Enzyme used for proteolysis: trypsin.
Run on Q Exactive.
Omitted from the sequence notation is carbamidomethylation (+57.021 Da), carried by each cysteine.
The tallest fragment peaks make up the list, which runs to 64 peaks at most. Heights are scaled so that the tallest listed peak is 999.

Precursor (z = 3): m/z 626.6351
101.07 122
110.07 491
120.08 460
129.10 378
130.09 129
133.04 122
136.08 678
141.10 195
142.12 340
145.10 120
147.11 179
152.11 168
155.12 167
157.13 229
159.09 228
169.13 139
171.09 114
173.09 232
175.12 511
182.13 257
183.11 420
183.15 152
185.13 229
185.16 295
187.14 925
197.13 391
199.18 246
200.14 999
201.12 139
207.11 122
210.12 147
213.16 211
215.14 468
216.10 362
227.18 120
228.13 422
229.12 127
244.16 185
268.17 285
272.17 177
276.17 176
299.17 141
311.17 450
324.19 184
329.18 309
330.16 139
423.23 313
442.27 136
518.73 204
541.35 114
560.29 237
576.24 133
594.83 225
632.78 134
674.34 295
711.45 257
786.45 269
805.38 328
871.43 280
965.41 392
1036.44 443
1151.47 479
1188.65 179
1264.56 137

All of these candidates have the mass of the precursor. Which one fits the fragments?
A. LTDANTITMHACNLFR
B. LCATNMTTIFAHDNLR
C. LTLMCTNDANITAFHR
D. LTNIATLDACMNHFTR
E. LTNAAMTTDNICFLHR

Selected: D, LTNIATLDACMNHFTR.

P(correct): 99%
Labelled peaks:
110.07: imm H
120.08: imm F
133.04: imm C(cam)
145.10: internal AT-CO
157.13: internal IA-CO
173.09: internal AT
175.12: y1
185.13: internal IA
187.14: a2
197.13: b2-H2O
200.14: internal NI-CO
201.12: internal LD-CO
215.14: b2
216.10: internal TN
228.13: internal NI
229.12: internal LD
276.17: y2
299.17: internal NIA
311.17: b3-H2O
329.18: b3
330.16: internal TLD
423.23: y3
518.73: y8²⁺
560.29: y4
576.24: y9²⁺
632.78: y10²⁺
674.34: y5
805.38: y6
965.41: y7
1036.44: y8
1151.47: y9
1264.56: y10